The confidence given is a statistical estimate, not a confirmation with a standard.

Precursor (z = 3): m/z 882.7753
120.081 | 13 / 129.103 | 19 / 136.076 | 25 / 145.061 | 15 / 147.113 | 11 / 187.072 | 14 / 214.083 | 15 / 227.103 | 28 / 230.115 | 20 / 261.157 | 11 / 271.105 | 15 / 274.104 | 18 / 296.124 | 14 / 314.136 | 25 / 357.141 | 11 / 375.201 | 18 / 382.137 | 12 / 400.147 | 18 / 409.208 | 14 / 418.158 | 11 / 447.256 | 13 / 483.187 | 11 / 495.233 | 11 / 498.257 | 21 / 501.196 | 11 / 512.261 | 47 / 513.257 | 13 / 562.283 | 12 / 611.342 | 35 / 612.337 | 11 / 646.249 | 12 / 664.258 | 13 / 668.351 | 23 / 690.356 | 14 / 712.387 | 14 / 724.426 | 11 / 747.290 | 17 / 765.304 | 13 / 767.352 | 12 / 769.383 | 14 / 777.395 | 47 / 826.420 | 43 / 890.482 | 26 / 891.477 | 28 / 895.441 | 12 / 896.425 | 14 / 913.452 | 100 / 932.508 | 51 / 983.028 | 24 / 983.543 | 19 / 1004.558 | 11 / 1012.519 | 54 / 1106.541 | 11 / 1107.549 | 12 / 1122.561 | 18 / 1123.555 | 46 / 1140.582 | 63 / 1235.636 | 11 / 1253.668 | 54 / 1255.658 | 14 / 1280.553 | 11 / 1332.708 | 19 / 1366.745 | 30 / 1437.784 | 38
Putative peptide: GSSGETYTPESIALIQVSGTGVHNNK - 0.99
Mods: none
Chemical formula: C112H180N32O42
Matched intensity: 71%
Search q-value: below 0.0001
Measured neutral mass: 2645.304 Da
Residues the ladder does not order: G1-S2, S3-E5, T6-Y7, P9-I12, G19-T20, G21-V22
Peak annotations:
y1-H2O: 129.103
Y immonium: 136.076
b2: 145.061
y1: 147.113
internal-GE: 187.072
b3-H2O: 214.083
internal-PE: 227.103
y2: 261.157
b4-H2O: 271.105
internal-SGE: 274.104
internal-PES-H2O: 296.124
internal-PES: 314.136
y3: 375.201
b5-H2O: 400.147
b5: 418.158
y4-NH3: 495.233
y10-NH3^2: 498.257
b6-H2O: 501.196
y4: 512.261
y11-NH3^2: 562.283
internal-PESIAL: 611.342
b7-H2O: 664.258
y6: 668.351
b8-H2O: 765.304
y8: 826.420
y9-H2O: 895.441
y9-NH3: 896.425
y9: 913.452
y18^2: 932.508
y19^2: 983.028
y10: 1012.519
y11-H2O: 1122.561
y11-NH3: 1123.555
y11: 1140.582
y12: 1253.668
b13: 1280.553
y13: 1366.745
y14: 1437.784

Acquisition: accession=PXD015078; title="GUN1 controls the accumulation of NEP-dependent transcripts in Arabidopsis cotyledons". The sample originates from Arabidopsis thaliana. Conditions of this sample: strain: Col-0; genotype: wild type; material: seedlings (cotyledons); treatment: none (no lincomycin); time: 6 days after sowing; extract: soluble protein fraction. Protease for the digest: trypsin. Measured on Q Exactive.